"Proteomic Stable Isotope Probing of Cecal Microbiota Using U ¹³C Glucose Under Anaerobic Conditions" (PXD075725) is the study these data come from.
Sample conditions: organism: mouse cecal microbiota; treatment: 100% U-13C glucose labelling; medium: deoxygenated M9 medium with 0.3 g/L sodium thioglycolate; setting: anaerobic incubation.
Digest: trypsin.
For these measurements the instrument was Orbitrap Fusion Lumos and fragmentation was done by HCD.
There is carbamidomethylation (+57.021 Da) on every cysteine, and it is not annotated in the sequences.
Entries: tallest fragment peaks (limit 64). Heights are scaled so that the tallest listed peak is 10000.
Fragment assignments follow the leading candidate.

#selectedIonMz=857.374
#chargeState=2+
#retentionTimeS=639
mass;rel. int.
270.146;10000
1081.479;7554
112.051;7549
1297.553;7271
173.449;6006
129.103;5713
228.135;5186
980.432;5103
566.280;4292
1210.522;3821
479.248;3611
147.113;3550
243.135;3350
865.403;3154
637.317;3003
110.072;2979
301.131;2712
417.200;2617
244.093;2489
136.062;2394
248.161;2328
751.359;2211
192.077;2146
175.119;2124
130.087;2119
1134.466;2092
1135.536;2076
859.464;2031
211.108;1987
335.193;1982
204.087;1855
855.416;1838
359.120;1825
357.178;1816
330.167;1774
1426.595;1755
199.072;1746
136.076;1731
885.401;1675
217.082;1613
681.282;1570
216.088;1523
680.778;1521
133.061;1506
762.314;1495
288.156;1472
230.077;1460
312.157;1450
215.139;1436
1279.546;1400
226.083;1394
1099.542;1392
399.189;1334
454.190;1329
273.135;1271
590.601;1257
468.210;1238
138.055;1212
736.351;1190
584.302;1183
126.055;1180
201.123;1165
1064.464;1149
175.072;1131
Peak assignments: no ion series assigned
Leading candidate: none found